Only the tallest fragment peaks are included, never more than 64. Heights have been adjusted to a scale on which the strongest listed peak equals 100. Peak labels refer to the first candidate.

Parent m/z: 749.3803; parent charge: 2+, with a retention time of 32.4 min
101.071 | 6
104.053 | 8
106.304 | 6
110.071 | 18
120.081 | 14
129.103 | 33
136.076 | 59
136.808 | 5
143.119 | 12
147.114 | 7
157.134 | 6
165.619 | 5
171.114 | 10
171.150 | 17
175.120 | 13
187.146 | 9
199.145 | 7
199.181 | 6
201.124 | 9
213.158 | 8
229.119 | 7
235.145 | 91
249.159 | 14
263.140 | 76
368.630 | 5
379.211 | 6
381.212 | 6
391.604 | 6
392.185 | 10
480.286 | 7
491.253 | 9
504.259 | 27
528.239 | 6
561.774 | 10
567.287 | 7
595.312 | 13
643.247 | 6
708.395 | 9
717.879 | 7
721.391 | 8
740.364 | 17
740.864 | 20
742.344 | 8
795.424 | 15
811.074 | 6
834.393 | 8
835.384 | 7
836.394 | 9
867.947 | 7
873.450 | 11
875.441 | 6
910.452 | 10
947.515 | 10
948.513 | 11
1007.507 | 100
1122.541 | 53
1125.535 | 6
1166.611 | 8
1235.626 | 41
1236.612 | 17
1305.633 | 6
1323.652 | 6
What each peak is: 147.114 -> y1 +K | 381.212 -> y3 +SF | 480.286 -> y4 +V | 595.312 -> y5 +D | 708.395 -> y6 +L | 795.424 -> y7 +S | 910.452 -> y8 +D | 1007.507 -> y9 +P | 504.259 -> y9^2+ | 1122.541 -> y10 +D | 561.774 -> y10^2+ | 1235.626 -> y11 +I | 263.140 -> b2 +VY | 491.253 -> b4 +ID | 129.103 -> y1-18 | 235.145 -> a2 | 740.364 -> precursor-18^2+ | 740.864 -> precursor-17^2+ | 201.124 -> internal SL | 229.119 -> internal ID | 392.185 -> internal YID | 120.081 -> immonium F | 136.076 -> immonium Y
Ranking:
* VYIDPDSLDVSFK	0.99
PTMs: none; Molecular formula: C69H104N14O23; Calculated mass: 1496.7399 Da; Matched intensity: 66%; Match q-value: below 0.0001; Taxon: Acididesulfobacillus acetoxydans

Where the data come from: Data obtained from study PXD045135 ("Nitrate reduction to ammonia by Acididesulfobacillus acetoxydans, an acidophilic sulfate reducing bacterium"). Derived from Acididesulfobacillus acetoxydans. Recorded for this sample: strain: DSM 29876; material: cells; medium: anoxic basal medium with glycerol and yeast extract; time: mid-exponential phase; treatment: nitrate as electron acceptor (20 mM nitrate). Enzyme: trypsin. The instrument in this experiment was Orbitrap Exploris 480; ions were fragmented by HCD.